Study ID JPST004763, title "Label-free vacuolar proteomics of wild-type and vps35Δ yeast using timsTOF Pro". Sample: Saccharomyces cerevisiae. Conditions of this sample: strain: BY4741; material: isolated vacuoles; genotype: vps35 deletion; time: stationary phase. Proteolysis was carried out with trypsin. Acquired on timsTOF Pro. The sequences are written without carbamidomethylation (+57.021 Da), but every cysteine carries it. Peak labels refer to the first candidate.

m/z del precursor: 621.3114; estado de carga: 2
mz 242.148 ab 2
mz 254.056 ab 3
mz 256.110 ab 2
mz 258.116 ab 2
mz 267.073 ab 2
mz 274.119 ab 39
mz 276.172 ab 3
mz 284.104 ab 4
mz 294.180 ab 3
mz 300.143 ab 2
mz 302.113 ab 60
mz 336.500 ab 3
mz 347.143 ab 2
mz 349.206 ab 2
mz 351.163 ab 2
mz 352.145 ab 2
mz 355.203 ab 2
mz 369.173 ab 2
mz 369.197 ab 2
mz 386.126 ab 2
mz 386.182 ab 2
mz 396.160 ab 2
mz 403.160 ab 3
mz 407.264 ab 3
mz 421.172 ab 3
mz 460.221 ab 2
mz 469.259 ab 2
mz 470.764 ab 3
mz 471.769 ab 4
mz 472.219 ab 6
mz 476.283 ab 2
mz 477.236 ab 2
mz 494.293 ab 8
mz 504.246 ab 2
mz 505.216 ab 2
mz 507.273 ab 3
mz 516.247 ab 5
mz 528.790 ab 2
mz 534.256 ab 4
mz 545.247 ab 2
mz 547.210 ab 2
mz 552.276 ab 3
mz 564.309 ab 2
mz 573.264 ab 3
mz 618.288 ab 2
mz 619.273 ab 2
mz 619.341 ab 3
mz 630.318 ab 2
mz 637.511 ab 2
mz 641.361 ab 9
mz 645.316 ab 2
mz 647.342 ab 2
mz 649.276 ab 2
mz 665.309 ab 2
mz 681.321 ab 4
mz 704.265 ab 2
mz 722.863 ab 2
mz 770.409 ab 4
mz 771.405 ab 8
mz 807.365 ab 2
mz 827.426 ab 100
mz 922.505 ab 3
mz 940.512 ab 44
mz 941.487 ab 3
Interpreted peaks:
ion	m/z
y2	294.180
y3	407.264
y4	494.293
y5	641.361
y6	770.409
y7	827.426
y8	940.512
y8++	470.764
b2	302.113
b4	472.219
y2-H2O	276.172
y4-H2O	476.283
y8-H2O	922.505
b2-H2O	284.104
a2	274.119
int. GEFS	421.172
int. EFSL	477.236
Possible peptides: {"DWIGEFSLFK": "99%"}
Mods: none; Calculated monoisotopic mass: 1240.6128 Da; Precursor mass error: -3.7 ppm; Share of listed intensity explained: 72%; Bonds covered: 7 of 9; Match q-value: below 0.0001; Protein match: Protein CAJ1 (CAJ1, P39101); Location: 99-108; Stretches of unproven order: D1-W2, F9-K10